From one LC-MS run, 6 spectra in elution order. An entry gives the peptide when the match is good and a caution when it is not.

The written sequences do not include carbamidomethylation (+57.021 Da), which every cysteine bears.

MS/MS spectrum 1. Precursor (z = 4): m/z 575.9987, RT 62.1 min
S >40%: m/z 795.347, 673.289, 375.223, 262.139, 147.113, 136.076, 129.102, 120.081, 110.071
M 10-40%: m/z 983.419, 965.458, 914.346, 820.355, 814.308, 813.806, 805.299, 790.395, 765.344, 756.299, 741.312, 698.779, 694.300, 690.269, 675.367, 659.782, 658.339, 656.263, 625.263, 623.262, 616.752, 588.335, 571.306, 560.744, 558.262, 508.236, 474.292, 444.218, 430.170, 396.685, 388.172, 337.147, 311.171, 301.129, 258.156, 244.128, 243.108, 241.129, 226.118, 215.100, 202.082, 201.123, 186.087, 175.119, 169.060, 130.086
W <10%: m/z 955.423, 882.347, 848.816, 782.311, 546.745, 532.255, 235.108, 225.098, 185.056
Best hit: TREGNDFYYEM[Oxidation]EESGVLDK picked at isotope +3
Certainty: 0.90
Chemical formula: C98H144N24O38S | Residues the ladder does not order: T1-R2, E3-G4, Y9-G15
Ion assignments: y(1) (147.113) | y(2) (262.139) | y(3) (375.223) | y(4) (474.292) | b(2) (258.156) | b(4) (444.218) | b(5) (558.262) | b(6) (673.289) | b(6)^2+ (337.147) | b(7) (820.355) | b(8) (983.419) | y(1)-H2O (129.102) | y(1)-NH3 (130.086) | y(2)-H2O (244.128) | b(2)-NH3 (241.129) | b(6)-NH3 (656.263) | a(8) (955.423) | F immonium (120.081) | Y immonium (136.076)

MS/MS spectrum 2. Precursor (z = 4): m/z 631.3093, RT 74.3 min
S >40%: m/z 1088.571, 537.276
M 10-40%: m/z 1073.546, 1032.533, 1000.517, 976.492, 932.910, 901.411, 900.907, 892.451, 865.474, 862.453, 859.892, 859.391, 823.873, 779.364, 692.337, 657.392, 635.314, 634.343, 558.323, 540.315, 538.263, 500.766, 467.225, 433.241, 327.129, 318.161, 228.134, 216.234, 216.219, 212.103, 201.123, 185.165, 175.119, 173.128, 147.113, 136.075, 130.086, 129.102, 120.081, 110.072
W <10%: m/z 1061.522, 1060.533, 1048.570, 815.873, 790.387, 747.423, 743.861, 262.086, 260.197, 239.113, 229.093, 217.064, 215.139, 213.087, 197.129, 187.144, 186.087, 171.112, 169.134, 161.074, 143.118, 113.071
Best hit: KLGATSVM[Oxidation]ACCTHPVLSGPAYER picked at isotope +1
Certainty: 0.99
Chemical formula: C106H173N31O34S3 | Residues the ladder does not order: K1-S6, C11-H13, P14-V15, Y21-E22
Ion assignments: y(1) (175.119) | y(3) (467.225) | y(4) (538.263) | y(5) (635.314) | y(5)^2+ (318.161) | y(6) (692.337) | y(7) (779.364) | y(8) (892.451) | y(10) (1088.571) | y(13)^2+ (743.861) | y(14)^2+ (823.873) | y(15)^2+ (859.391) | y(16)^2+ (932.910) | b(6) (558.323) | b(7) (657.392) | y(16)-CH4SO^2+ (900.907) | b(6)-H2O (540.315) | H immonium (110.072) | Y immonium (136.075) | y(15)^2+ 13C (859.892) | y(16)-CH4SO^2+ 13C (901.411)

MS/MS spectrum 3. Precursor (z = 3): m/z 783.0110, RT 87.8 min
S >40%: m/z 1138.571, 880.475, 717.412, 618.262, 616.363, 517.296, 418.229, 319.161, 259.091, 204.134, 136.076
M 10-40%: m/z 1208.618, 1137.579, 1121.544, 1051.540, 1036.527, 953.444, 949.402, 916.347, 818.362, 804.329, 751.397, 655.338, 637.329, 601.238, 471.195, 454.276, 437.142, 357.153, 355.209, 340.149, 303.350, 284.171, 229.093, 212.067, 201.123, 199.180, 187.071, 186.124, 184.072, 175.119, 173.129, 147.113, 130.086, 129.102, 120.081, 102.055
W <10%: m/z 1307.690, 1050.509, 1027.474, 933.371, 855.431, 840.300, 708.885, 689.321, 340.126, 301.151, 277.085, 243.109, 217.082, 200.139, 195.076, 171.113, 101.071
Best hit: NNQNCGEEEMSGNYTVVVDGK picked at isotope +3
Certainty: 0.90
Chemical formula: C93H146N28O39S2 | Residues the ladder does not order: C5-M10, G12-N13
Ion assignments: y(1) (147.113) | y(2) (204.134) | y(3) (319.161) | y(4) (418.229) | y(5) (517.296) | y(6) (616.363) | y(7) (717.412) | y(8) (880.475) | y(10) (1051.540) | y(11) (1138.571) | b(2) (229.093) | b(3) (357.153) | b(4) (471.195) | y(1)-H2O (129.102) | y(1)-NH3 (130.086) | y(2)-H2O (186.124) | y(3)-H2O (301.151) | y(11)-NH3 (1121.544) | b(2)-NH3 (212.067) | b(3)-NH3 (340.126) | internal TV-CO (173.129) | internal GE (187.071) | internal TV (201.123) | internal NQ (243.109) | internal EE (259.091) | Q immonium (101.071) | E immonium (102.055) | Y immonium (136.076)

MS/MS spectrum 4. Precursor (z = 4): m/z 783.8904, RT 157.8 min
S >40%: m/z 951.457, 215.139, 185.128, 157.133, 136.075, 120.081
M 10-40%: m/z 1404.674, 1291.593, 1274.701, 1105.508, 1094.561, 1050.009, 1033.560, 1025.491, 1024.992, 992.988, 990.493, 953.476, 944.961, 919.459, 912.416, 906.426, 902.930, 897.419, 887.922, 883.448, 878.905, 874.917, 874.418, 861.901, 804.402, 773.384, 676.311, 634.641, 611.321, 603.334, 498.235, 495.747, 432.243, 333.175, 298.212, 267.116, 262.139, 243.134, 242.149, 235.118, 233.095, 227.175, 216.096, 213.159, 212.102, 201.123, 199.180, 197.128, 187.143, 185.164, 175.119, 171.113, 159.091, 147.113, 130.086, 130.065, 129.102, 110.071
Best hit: unidentified

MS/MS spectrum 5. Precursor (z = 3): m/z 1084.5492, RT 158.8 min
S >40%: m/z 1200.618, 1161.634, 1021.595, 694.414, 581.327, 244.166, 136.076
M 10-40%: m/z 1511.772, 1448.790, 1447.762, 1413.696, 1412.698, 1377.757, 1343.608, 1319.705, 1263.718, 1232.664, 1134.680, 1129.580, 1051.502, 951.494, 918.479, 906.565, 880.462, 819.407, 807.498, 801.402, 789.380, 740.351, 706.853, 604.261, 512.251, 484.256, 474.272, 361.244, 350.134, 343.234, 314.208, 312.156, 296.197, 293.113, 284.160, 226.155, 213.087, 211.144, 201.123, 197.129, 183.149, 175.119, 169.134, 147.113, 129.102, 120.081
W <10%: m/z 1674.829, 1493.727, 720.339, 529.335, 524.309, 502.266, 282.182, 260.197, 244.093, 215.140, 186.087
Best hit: LSLFPFHTWAPDVYEGASAPLAGYMSVVPK picked at isotope +1
Certainty: 0.99
Chemical formula: C155H224N34O41S | Residues the ladder does not order: L1-S2, F4-W9, P11-D12, G16-A17, P20-L21, G23-M25, S26-V27
Ion assignments: y(1) (147.113) | y(2) (244.166) | y(3) (343.234) | y(5) (529.335) | y(8) (880.462) | y(9) (951.494) | y(11) (1161.634) | y(12) (1232.664) | y(13) (1319.705) | y(15) (1447.762) | b(2) (201.123) | b(3) (314.208) | b(9) (1129.580) | b(10) (1200.618) | b(12) (1412.698) | b(12)^2+ (706.853) | b(13) (1511.772) | b(14) (1674.829) | y(1)-H2O (129.102) | y(2)-H2O (226.155) | b(3)-H2O (296.197) | internal VP-CO (169.134) | internal PL-CO (183.149) | internal VP (197.129) | internal PL (211.144) | internal PD (213.087) | internal APL (282.182) | internal YE (293.113) | internal PDV (312.156) | internal YEG (350.134) | internal PLAGY (502.266) | internal PDVYE (604.261) | internal PFHTWA (740.351) | F immonium (120.081) | Y immonium (136.076) | b(12) 13C (1413.696)

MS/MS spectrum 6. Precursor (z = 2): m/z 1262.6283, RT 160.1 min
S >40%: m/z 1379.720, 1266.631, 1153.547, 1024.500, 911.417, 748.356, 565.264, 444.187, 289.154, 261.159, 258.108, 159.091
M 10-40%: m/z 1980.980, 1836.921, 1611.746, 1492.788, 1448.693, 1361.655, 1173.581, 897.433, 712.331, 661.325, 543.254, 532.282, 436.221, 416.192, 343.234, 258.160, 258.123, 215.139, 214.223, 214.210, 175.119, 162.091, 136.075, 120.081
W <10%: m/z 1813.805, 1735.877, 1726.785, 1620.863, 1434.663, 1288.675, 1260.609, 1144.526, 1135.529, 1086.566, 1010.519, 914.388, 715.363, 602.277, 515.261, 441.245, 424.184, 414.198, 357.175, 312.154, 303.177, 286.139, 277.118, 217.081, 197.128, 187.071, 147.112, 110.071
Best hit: EAAWVGSTDQIVIELYSETQQR picked at isotope +1
Certainty: 0.75
Runners-up: EAAWVGSTDQVIIELYSETQQR picked at isotope +1 - 0.15
The peaks leave doubt about the order of one residue pair.
Ion assignments (first sequence): y(1) (175.119) | y(2) (303.177) | y(4) (532.282) | y(5) (661.325) | y(6) (748.356) | y(7) (911.417) | y(8) (1024.500) | y(9) (1153.547) | y(10) (1266.631) | y(4)-NH3 (515.261) | y(9)-H2O (1135.529) | internal DQI (357.175) | Y immonium (136.075) | W immonium (159.091)

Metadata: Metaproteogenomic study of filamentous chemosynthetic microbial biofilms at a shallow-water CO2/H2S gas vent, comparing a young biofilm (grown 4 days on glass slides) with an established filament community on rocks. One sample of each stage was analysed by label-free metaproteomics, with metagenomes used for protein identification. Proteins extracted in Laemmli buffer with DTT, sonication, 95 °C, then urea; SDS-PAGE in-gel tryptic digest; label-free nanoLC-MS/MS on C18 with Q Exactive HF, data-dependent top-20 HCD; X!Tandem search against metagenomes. The sample: organism: microbial mat metagenome (Epsilon- and Gammaproteobacteria); material: filamentous microbial biofilm; setting: shallow-water marine gas vent, about 3 m depth; extract: total protein, Laemmli buffer and urea, in-gel trypsin digest; method: label-free nanoLC-MS/MS, C18, Q Exactive HF, data-dependent acquisition. Protease: trypsin.